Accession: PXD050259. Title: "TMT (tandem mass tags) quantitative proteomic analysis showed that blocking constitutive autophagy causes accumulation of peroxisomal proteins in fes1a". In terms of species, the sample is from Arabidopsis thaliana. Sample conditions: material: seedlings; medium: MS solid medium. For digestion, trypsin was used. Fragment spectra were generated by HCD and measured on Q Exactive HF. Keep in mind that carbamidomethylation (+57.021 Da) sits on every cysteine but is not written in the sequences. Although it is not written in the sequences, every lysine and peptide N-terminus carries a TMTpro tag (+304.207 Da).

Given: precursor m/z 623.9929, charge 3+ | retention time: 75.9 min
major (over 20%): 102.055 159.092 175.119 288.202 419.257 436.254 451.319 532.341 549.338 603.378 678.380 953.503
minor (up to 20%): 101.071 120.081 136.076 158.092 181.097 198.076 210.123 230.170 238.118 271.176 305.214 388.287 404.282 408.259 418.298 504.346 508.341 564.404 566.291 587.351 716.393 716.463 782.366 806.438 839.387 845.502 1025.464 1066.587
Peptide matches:
#1 NLALEWGTDYDIR | 0.99
Modifications: only the fixed ones
Chemical formula: C78[13C]7H129N19[15N]2O26
Share of listed intensity explained: 61%
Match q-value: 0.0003
Neutral mass: 1868.957 Da
What each peak is: 175.119 is y1 +R, 288.202 is y2 +I, 566.291 is y4 +YD, 782.366 is y6 +TD, 839.387 is y7 +G, 1025.464 is y8 +W, 419.257 is b1 +N, 532.341 is b2 +L, 603.378 is b3 +A, 716.463 is b4 +L, 845.502 is b5 +E, 158.092 is y1-NH3, 271.176 is y2-NH3, 504.346 is a2, 102.055 is Imm-E, 136.076 is Imm-Y, 159.092 is Imm-W, 305.214 is cleaved tag